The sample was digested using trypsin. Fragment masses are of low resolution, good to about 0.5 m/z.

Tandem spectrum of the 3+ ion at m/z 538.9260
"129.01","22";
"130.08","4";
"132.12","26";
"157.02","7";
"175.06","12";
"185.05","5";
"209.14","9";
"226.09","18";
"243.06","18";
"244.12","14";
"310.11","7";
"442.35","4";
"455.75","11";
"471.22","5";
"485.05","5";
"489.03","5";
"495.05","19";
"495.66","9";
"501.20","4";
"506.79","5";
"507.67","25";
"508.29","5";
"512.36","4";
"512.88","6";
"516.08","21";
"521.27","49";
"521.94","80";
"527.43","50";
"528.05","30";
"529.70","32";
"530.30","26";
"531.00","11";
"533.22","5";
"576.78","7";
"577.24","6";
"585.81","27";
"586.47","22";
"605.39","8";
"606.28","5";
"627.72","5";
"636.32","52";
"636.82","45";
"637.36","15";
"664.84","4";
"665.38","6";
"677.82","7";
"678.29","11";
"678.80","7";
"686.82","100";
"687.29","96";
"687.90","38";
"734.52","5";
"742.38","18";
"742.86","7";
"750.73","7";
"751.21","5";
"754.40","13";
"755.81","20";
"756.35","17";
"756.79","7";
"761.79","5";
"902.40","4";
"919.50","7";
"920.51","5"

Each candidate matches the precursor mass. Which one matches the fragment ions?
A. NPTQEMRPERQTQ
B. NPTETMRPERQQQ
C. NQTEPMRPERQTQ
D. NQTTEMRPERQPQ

Best fit: D
Per candidate, the matched b and y ions number 2 for A, 5 for B, 5 for C and 11 for D.

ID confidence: 0.99
Assigned peaks: 687.29 y11^2 | 636.32 y10^2 | 521.27 y8^2 | 528.05 y4 | 585.81 y9^2 | 129.01 y1-18 | 226.09 b2-17 or y2-18 | 243.06 b2 | 754.40 y6 | 455.75 y7^2 | 750.73 y12^2